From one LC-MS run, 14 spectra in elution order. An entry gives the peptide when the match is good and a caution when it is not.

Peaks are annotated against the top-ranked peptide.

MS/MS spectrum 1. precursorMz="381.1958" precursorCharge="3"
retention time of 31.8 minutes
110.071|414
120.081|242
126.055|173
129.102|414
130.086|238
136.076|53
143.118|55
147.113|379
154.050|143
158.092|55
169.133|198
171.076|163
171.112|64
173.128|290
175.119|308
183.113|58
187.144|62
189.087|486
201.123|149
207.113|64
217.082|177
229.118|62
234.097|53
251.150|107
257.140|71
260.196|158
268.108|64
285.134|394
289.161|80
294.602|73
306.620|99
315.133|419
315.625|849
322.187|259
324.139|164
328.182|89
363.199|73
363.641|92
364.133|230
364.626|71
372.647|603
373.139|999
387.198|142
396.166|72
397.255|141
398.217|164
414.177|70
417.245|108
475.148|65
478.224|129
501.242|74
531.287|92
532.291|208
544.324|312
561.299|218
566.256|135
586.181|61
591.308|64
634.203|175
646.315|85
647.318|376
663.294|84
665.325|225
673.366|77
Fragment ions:
* 175.12 = y1+ +R
* 387.20 = y3+ +PD
* 501.24 = y4+ +N
* 158.09 = y1-NH3+
* 110.07 = immonium H
* 120.08 = immonium F
Shortlist: {"KIDFHNPDR": "35%", "LSPENEPDLK": "5%"}
More than one sequence is compatible with the scan.

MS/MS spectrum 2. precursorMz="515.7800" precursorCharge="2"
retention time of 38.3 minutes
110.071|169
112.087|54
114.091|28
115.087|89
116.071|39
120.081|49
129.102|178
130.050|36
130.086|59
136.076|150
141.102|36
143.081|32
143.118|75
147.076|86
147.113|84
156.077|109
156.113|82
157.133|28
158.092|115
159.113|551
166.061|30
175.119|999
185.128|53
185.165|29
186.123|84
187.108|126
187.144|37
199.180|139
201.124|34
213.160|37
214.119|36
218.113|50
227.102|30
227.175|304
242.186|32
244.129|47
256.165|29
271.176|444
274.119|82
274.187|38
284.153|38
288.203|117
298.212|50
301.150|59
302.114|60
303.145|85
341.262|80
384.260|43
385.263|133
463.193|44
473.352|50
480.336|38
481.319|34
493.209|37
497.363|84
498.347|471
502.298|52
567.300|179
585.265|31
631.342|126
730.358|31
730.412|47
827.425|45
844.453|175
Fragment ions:
* 147.11 = y1+ +K
* 502.30 = y4+ +NQI
* 631.34 = y5+ +E
* 730.41 = y6+ +V
* 844.45 = y7+ +N
* 187.11 = b2+ +SV
* 301.15 = b3+ +N
* 129.10 = y1-H2O+
* 130.09 = y1-NH3+
* 242.19 = y2-H2O+
* 827.43 = y7-NH3+
* 159.11 = a2+
Shortlist: {"SVNVENQIK": "90%"}

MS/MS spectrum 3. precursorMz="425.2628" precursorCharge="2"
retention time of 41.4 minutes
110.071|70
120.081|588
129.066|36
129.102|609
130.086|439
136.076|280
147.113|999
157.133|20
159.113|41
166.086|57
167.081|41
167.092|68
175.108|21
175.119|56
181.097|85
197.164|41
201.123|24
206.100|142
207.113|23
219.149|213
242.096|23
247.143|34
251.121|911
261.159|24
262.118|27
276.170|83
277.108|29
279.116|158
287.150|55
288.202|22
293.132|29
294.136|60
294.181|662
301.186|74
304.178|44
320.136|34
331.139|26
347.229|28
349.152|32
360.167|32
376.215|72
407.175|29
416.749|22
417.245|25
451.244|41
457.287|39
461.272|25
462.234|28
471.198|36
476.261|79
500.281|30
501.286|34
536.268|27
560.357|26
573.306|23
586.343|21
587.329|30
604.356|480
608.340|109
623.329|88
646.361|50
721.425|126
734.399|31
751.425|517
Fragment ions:
* 147.11 = y1+ +K
* 347.23 = y3+ +SL
* 461.27 = y4+ +N
* 608.34 = y5+ +F
* 721.43 = y6+ +L
* 129.10 = y1-H2O+
* 130.09 = y1-NH3+
* 573.31 = b5-NH3+
* 416.75 = precursor-NH3++
* 331.14 = int(FNS-H2O)
* 349.15 = int(FNS)
* 462.23 = int(LFNS)
* 120.08 = immonium F
Shortlist: {"KLFNSLK": "95%"}

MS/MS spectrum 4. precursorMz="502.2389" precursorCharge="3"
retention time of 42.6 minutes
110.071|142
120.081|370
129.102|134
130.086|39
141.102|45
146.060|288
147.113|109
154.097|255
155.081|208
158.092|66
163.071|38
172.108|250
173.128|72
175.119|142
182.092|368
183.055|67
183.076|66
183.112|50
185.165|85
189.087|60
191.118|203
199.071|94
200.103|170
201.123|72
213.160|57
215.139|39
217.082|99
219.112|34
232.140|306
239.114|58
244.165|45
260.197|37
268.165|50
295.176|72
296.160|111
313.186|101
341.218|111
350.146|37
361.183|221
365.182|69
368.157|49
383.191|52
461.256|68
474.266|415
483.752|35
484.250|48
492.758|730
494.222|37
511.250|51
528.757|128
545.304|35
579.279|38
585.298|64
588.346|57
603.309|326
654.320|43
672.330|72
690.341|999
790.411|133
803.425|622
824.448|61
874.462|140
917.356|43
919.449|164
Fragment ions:
* 175.12 = y1+ +R
* 588.35 = y5+
* 790.41 = y7+ +SD
* 919.45 = y8+ +E
* 528.76 = y9++ +H
* 579.28 = y10++ +T
* 219.11 = b2+ +AF
* 917.36 = b8+
* 158.09 = y1-NH3+
* 172.11 = y3-H2O++
* 191.12 = a2+
* 110.07 = immonium H
* 120.08 = immonium F
Shortlist: {"AFETHESDINSVR": "95%"}

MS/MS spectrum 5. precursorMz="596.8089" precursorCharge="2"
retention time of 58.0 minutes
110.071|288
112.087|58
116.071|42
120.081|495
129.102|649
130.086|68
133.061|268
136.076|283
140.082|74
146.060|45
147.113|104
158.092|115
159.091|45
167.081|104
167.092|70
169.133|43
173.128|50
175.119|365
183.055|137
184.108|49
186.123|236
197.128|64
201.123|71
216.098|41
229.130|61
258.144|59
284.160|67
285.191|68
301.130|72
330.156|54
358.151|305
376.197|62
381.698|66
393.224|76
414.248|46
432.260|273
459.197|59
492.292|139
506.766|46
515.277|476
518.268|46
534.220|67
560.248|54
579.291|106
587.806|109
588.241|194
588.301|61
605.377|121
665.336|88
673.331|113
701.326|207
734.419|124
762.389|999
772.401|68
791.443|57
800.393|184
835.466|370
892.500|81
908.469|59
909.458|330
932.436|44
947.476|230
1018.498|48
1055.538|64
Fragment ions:
* 175.12 = y1+ +R
* 393.22 = y3+ +FA
* 492.29 = y4+ +V
* 605.38 = y5+ +I
* 734.42 = y6+ +E
* 835.47 = y7+ +T
* 515.28 = y8++ +H[Carbamidomethyl]
* 358.15 = b2+ +YH[Carbamidomethyl]
* 459.20 = b3+ +T
* 588.24 = b4+ +E
* 701.33 = b5+ +I
* 800.39 = b6+ +V
* 1018.50 = b8+ +FA
* 158.09 = y1-NH3+
* 229.13 = y2-NH3+
* 376.20 = y3-NH3+
* 506.77 = y8-NH3++
* 330.16 = a2+
* 560.25 = a4+
* 673.33 = a5+
* 772.40 = a6+
* 587.81 = precursor-H2O++
* 588.30 = precursor-NH3++
* 110.07 = immonium H
* 112.09 = immonium R-NH3
* 120.08 = immonium F
* 136.08 = immonium Y
Shortlist: {"YH[Carbamidomethyl]TEIVFAR": "70%"}

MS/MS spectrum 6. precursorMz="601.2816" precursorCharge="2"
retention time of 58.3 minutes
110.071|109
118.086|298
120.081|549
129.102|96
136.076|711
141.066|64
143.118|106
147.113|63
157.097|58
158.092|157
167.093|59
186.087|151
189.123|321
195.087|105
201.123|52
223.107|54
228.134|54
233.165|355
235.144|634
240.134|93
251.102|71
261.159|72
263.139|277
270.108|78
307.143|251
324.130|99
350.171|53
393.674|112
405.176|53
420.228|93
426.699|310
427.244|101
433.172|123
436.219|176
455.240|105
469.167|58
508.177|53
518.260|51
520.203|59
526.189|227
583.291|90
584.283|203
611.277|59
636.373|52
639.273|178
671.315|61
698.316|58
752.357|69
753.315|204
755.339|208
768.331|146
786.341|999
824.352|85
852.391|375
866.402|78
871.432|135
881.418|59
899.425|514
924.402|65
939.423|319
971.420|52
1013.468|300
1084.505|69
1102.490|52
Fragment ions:
* 147.11 = y1+ +K
* 307.14 = y2+ +C[Carbamidomethyl]
* 420.23 = y3+ +I
* 583.29 = y4+ +Y
* 698.32 = y5+ +D
* 755.34 = y6+ +G
* 852.39 = y7+ +P
* 426.70 = y7++
* 939.42 = y8+ +S
* 1102.49 = y9+ +Y
* 263.14 = b2+ +VY
* 350.17 = b3+ +S
* 129.10 = y1-H2O+
* 235.14 = a2+
* 270.11 = int(PGD)
* 405.18 = int(YSPG)
* 433.17 = int(PGDY)
* 136.08 = immonium Y
Shortlist: {"VYSPGDYIC[Carbamidomethyl]K": "99%"}

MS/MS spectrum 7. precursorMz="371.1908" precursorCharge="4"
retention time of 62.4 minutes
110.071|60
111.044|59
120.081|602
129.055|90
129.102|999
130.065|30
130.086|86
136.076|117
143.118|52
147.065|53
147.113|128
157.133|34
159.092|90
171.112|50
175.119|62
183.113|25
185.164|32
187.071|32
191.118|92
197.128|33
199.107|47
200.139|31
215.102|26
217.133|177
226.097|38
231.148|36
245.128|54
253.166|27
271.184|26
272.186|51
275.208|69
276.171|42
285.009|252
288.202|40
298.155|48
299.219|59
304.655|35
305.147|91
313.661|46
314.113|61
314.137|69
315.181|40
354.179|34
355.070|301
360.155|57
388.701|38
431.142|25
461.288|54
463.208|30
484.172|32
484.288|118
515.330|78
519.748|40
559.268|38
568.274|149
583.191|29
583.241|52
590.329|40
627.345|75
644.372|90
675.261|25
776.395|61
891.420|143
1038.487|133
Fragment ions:
* 147.11 = y1+ +K
* 275.21 = y2+ +K
* 461.29 = y3+ +W
* 231.15 = y3++
* 590.33 = y4+ +E
* 776.40 = y6+ +GE
* 388.70 = y6++
* 891.42 = y7+ +D
* 1038.49 = y8+ +F
* 519.75 = y8++
* 568.27 = y9++ +P
* 129.10 = y1-H2O+
* 130.09 = y1-NH3+
* 559.27 = y9-H2O++
* 191.12 = a2+
* 360.16 = int(PFD)
* 431.14 = int(DGEE)
* 675.26 = int(PFDGEE)
* 120.08 = immonium F
* 159.09 = immonium W
Shortlist: {"AFKPFDGEEWKK": "99%"}

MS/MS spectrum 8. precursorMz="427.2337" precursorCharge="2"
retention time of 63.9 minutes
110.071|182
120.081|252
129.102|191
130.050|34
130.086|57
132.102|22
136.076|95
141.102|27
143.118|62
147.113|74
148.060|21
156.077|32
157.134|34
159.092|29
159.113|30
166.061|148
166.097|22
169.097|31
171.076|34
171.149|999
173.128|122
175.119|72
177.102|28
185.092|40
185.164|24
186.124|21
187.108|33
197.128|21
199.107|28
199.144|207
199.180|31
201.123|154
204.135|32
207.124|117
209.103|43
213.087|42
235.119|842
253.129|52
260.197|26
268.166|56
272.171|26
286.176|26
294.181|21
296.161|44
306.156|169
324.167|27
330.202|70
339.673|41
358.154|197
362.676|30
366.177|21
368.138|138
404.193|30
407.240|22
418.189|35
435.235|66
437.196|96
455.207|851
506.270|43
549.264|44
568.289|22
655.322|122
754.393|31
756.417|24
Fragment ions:
* 358.15 = y3+ +HAM
* 455.21 = y4+ +P
* 568.29 = y5+ +I
* 655.32 = y6+ +S
* 754.39 = y7+ +V
* 199.14 = b2+ +VV
* 286.18 = b3+ +S
* 437.20 = y4-H2O+
* 268.17 = b3-H2O+
* 171.15 = a2+
* 159.11 = int(VS-CO)
* 169.10 = int(VS-H2O)
* 173.13 = int(SI-CO)
* 187.11 = int(VS)
* 201.12 = int(SI)
* 207.12 = int(PH-CO)
* 209.10 = int(HA)
* 235.12 = int(PH)
* 306.16 = int(PHA)
* 435.24 = int(SIPH)
* 110.07 = immonium H
Shortlist: {"VVSIPHAM": "98%"}

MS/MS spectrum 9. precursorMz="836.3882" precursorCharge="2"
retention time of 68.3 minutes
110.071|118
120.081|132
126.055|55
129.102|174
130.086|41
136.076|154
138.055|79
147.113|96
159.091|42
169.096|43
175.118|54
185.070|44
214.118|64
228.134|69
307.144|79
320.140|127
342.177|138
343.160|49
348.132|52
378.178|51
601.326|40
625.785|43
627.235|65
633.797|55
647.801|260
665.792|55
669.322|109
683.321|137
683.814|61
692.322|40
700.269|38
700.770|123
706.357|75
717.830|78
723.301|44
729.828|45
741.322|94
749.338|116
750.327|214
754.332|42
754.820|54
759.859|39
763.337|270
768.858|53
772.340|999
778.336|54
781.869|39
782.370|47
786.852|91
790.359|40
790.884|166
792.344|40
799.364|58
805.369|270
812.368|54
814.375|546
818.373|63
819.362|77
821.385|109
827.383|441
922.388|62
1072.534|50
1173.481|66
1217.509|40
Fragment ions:
* 147.11 = y1+ +K
* 307.14 = y2+ +C[Carbamidomethyl]
* 378.18 = y3+ +A
* 706.36 = y6+ +SIQ
* 1217.51 = y11+
* 665.79 = y12++ +I
* 729.83 = y13++ +Q
* 786.85 = y14++ +N
* 214.12 = b2+ +VN
* 342.18 = b3+ +Q
* 129.10 = y1-H2O+
* 130.09 = y1-NH3+
* 778.34 = y14-NH3++
* 827.38 = precursor-H2O++
Shortlist: {"VNQIGSVTESIQAC[Carbamidomethyl]K + a calcium ion in place of two protons (+37.947 Da) (site open)": "35%", "VNQIGSVTESLQAC[Carbamidomethyl]K + a calcium ion in place of two protons (+37.947 Da) (site open)": "35%"}
Leucine and isoleucine cannot be told apart here.

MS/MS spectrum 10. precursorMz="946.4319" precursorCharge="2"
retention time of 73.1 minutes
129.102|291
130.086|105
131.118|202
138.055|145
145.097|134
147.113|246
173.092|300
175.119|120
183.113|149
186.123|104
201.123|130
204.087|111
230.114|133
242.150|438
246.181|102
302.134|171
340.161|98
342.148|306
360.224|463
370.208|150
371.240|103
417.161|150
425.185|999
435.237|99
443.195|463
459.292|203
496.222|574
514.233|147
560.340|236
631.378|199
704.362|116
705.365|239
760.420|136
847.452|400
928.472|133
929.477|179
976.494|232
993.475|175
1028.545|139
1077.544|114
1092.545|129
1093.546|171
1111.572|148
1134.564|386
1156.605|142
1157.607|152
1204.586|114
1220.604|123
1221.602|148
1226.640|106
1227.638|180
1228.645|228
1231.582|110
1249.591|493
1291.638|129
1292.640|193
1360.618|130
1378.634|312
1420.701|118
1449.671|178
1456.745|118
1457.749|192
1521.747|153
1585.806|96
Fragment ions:
* 147.11 = y1+ +K
* 246.18 = y2+ +V
* 360.22 = y3+ +N
* 459.29 = y4+ +V
* 560.34 = y5+ +T
* 631.38 = y6+ +A
* 760.42 = y7+ +E
* 847.45 = y8+ +S
* 976.49 = y9+ +E
* 1077.54 = y10+ +T
* 1134.56 = y11+ +G
* 1249.59 = y12+ +D
* 1378.63 = y13+ +E
* 1449.67 = y14+ +A
* 342.15 = b3+ +C[Pyro-carbamidomethyl]VV
* 443.20 = b4+ +T
* 514.23 = b5+ +A
* 129.10 = y1-H2O+
* 130.09 = y1-NH3+
* 1231.58 = y12-H2O+
* 1360.62 = y13-H2O+
* 425.19 = b4-H2O+
* 496.22 = b5-H2O+
* 145.10 = int(TA-CO)
* 173.09 = int(TA)
* 183.11 = int(VT-H2O)
* 201.12 = int(VT)
* 302.13 = int(TAE)
* 417.16 = int(TAED)
Shortlist: {"C[Pyro-carbamidomethyl]VVTAEDGTESEATVNVK": "70%"}

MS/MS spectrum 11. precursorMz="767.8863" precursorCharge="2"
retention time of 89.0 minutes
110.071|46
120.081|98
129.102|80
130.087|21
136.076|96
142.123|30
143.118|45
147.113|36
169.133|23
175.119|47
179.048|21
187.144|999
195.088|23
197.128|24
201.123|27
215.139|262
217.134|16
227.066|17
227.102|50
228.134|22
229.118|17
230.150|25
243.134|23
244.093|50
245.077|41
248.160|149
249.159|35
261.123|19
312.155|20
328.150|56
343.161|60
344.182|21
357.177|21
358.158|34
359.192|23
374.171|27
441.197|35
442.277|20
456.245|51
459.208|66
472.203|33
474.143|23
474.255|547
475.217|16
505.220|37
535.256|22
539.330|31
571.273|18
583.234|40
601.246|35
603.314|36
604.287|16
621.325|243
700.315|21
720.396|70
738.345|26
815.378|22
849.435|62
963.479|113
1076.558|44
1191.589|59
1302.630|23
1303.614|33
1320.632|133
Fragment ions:
* 147.11 = y1+ +K
* 248.16 = y2+ +T
* 474.26 = y4+ +PE
* 621.33 = y5+ +F
* 720.40 = y6+ +V
* 849.44 = y7+ +E
* 963.48 = y8+ +N
* 1076.56 = y9+ +L
* 1191.59 = y10+ +D
* 1320.63 = y11+ +E
* 215.14 = b2+ +TI
* 344.18 = b3+ +E
* 459.21 = b4+ +D
* 815.38 = b7+ +LNE
* 129.10 = y1-H2O+
* 130.09 = y1-NH3+
* 230.15 = y2-H2O+
* 359.19 = y3-H2O+
* 456.25 = y4-H2O+
* 603.31 = y5-H2O+
* 1302.63 = y11-H2O+
* 1303.61 = y11-NH3+
* 197.13 = b2-H2O+
* 441.20 = b4-H2O+
* 187.14 = a2+
* 201.12 = int(DL-CO)
* 227.07 = int(ED-H2O)
* 227.10 = int(PE)
* 228.13 = int(LN)
* 229.12 = int(DL)
* 243.13 = int(IE)
* 244.09 = int(NE)
* 245.08 = int(ED)
* 328.15 = int(PET)
* 343.16 = int(DLN)
* 357.18 = int(LNE)
* 358.16 = int(IED)
* 374.17 = int(FPE)
* 472.20 = int(EDLN)
* 475.22 = int(FPET)
* 120.08 = immonium F
Shortlist: {"TIEDLNEVFPETK": "99%"}

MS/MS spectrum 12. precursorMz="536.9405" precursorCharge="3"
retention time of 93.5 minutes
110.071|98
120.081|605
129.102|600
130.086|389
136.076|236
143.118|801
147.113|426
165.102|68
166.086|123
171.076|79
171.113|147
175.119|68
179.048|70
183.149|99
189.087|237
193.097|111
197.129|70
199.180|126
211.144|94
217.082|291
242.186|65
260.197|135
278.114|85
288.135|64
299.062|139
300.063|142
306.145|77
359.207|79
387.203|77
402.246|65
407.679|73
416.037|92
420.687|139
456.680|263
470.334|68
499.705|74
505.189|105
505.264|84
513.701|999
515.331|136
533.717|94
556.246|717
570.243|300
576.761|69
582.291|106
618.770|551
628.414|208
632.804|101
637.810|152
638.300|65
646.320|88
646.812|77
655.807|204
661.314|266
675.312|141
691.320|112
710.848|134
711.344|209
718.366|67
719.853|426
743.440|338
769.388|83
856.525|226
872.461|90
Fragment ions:
* 147.11 = y1+ +K
* 260.20 = y2+ +L
* 470.33 = y4+ +PI
* 582.29 = y10++
* 646.32 = y11++ +Q
* 719.85 = y12++ +F
* 769.39 = y13++ +V
* 171.11 = b2+ +AV
* 129.10 = y1-H2O+
* 130.09 = y1-NH3+
* 242.19 = y2-H2O+
* 637.81 = y11-NH3++
* 710.85 = y12-H2O++
* 711.34 = y12-NH3++
* 143.12 = a2+
* 120.08 = immonium F
Shortlist: {"AVFQANQDNLPILK with a calcium ion in place of two protons (+37.947 Da); the site is not settled": "90%"}

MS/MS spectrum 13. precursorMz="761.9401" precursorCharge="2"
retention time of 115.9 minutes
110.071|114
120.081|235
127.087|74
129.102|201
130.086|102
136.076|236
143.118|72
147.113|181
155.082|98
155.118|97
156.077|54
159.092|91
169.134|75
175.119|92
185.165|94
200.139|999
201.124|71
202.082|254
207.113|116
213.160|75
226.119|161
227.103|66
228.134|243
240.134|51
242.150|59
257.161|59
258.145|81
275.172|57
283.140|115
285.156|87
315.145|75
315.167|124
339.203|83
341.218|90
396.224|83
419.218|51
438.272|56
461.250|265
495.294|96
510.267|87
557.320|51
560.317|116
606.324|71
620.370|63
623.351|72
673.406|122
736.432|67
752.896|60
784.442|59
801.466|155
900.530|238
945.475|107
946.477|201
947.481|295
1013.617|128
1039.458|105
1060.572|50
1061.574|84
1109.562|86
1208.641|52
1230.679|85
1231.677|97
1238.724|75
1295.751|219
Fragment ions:
* 147.11 = y1+ +K
* 275.17 = y2+ +Q
* 461.25 = y3+ +W
* 560.32 = y4+ +V
* 673.41 = y5+ +L
* 801.47 = y6+ +Q
* 900.53 = y7+ +V
* 1013.62 = y8+ +L
* 1238.72 = y10+ +PQ
* 1295.75 = y11+ +G
* 228.13 = b2+ +[Carbamidomethyl]-AV
* 285.16 = b3+ +G
* 510.27 = b5+ +PQ
* 623.35 = b6+ +L
* 129.10 = y1-H2O+
* 130.09 = y1-NH3+
* 258.15 = y2-NH3+
* 784.44 = y6-NH3+
* 606.32 = b6-NH3+
* 1231.68 = b11-NH3+
* 200.14 = a2+
* 257.16 = a3+
* 127.09 = int(GP-CO)
* 155.08 = int(GP)
* 185.17 = int(LV-CO)
* 213.16 = int(LV)
* 226.12 = int(PQ)
* 242.15 = int(QL)
* 283.14 = int(GPQ)
* 315.15 = int(WQ)
* 339.20 = int(PQL)
* 341.22 = int(QLV)
* 396.22 = int(GPQL)
* 438.27 = int(PQLV)
* 159.09 = immonium W
Shortlist: {"[Carbamidomethyl]-AVGPQLVQLVWQK": "65%"}

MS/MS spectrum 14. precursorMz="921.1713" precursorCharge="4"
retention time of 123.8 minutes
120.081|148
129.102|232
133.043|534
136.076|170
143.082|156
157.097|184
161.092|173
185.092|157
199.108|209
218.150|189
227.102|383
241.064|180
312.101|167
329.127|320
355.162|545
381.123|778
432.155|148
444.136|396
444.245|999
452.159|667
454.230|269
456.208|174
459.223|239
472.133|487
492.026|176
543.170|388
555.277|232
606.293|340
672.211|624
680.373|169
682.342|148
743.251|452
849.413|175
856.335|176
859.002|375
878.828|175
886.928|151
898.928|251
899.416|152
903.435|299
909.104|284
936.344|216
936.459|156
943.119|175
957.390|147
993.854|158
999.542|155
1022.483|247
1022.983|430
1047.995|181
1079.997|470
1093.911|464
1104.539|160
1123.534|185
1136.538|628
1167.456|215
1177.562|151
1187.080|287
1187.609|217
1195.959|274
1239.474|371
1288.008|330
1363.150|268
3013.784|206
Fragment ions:
* 218.15 = y2+ +AK
* 444.25 = y4+ +PE
* 680.37 = y6+ +HV
* 886.93 = y15++
* 936.46 = y16++ +V
* 1022.48 = y18++ +GD
* 1080.00 = y19++ +D
* 1136.54 = y20++ +L
* 1363.15 = y24++
* 909.10 = y24+++
* 241.06 = b2+ +C[Pyro-carbamidomethyl]P
* 312.10 = b3+ +A
* 472.13 = b4+ +C[Carbamidomethyl]
* 543.17 = b5+ +A
* 672.21 = b6+ +E
* 743.25 = b7+ +A
* 856.34 = b8+ +I
* 957.39 = b9+ +T
* 129.10 = y1-H2O+
* 1048.00 = y19-CH4SO++
* 1104.54 = y20-CH4SO++
* 1177.56 = y21-NH3++
* 444.14 = a4+
* 329.13 = int(PAC[Carbamidomethyl])
* 355.16 = int(PEQ)
* 432.16 = int(AC[Carbamidomethyl]AE)
* 454.23 = int(PEQV)
* 456.21 = int(TPEQ)
* 682.34 = int(PEQVLD)
* 133.04 = immonium C(cam)
* 1022.98 = y18++ 13C
Shortlist: {"C[Pyro-carbamidomethyl]PAC[Carbamidomethyl]AEAITPEQVLDGDVNELTDM[Oxidation]VHHHVPEAK": "75%"}

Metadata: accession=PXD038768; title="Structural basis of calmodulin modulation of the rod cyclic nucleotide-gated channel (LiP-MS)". The biological source of the sample is Bos taurus. Conditions of this sample: material: rod outer segment membranes. Digestion: trypsin. Acquired on Orbitrap Exploris 480 with HCD.